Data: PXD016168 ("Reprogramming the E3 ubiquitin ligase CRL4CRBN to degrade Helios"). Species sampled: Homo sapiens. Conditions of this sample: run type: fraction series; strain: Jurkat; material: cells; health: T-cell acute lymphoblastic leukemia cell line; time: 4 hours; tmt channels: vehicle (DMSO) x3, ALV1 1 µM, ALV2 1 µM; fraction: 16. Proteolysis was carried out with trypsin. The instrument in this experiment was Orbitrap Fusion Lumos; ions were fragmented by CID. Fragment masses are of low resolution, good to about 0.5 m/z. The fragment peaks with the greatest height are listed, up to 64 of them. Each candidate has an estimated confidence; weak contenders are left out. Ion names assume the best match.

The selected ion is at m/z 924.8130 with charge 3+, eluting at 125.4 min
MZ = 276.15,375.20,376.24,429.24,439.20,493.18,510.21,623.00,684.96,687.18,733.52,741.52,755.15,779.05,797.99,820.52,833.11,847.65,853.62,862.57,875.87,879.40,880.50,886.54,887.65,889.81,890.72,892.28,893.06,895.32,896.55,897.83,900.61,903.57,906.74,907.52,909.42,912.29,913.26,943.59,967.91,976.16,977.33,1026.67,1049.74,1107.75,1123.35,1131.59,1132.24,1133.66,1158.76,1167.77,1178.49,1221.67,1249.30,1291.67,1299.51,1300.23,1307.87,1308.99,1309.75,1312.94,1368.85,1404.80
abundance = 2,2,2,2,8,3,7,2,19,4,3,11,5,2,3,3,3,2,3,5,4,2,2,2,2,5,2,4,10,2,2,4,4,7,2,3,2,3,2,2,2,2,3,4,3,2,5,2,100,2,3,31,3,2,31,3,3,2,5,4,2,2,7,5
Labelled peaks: 733.52 y4; 820.52 y5 +S; 1368.85 y10; 741.52 y11^2 +L; 797.99 y12^2 +I; 862.57 y13^2 +E; 1026.67 y16^2 +TQV; 1132.24 y18^2 +PN; 1167.77 y19^2 +A; 1249.30 y20^2 +Y; 276.15 b2 +M(ox)Q; 439.20 b3 +Y; 510.21 b4 +A; 1178.49 b10; 1291.67 b11 +I; 1404.80 b12 +L; 1158.76 y19-18^2; 493.18 b4-17; 684.96 y10^2 or y16^3
Matches:
  M(ox)QYAPNTQVEILPQGHESPIFK(tmt) (very high)
Elemental formula: C122[13C]4H195N30[15N]O37S
Precursor mass error: +0.6 ppm
Matched intensity: 66%
Bond coverage: 10 of 21
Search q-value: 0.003
Protein: Macrophage-capping protein (CAPG, P40121)
Observed mass: 2771.417 Da
Order not shown by the fragments: M1-Q2, P5-N6, T7-V9, P13-E17, P19-K22